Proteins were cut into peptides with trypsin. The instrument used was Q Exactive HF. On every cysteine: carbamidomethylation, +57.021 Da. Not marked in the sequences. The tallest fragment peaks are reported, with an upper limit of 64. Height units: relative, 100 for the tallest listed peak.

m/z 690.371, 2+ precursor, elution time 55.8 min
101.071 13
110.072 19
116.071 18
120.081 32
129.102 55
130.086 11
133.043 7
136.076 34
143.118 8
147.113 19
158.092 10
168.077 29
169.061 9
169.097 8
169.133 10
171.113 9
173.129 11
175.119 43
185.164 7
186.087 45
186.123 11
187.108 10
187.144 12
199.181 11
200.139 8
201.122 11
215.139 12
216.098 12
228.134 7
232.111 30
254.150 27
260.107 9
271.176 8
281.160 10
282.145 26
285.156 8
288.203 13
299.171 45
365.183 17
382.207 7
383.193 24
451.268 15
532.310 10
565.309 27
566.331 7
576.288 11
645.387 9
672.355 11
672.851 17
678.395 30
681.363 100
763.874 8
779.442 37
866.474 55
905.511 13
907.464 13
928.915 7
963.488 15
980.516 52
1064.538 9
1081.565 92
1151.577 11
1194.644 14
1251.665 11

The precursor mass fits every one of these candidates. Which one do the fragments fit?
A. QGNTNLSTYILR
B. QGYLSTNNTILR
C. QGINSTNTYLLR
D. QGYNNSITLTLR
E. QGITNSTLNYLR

It is E, QGITNSTLNYLR.

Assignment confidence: 99%
Fragment assignments: a1 (101.071), imm. Y (136.076), int(GI-CO) (143.118), a2 (158.092), b2-H2O (168.077), b2-NH3 (169.061), int(GI) (171.113), y1 (175.119), b2 (186.087), int(IT-CO) (187.144), int(LN-CO) (200.139), int(IT) (215.139), int(TN) (216.098), int(LN) (228.134), a3 (271.176), b3-H2O (281.160), b3-NH3 (282.145), y2 (288.203), b3 (299.171), b4-H2O (382.207), b4-NH3 (383.193), y3 (451.268), y4 (565.309), y5 (678.395), precursor-H2O^2+ (681.363), y6 (779.442), y7 (866.474), y8-NH3 (963.488), y8 (980.516), y9-NH3 (1064.538), y9 (1081.565), y10 (1194.644), y11 (1251.665)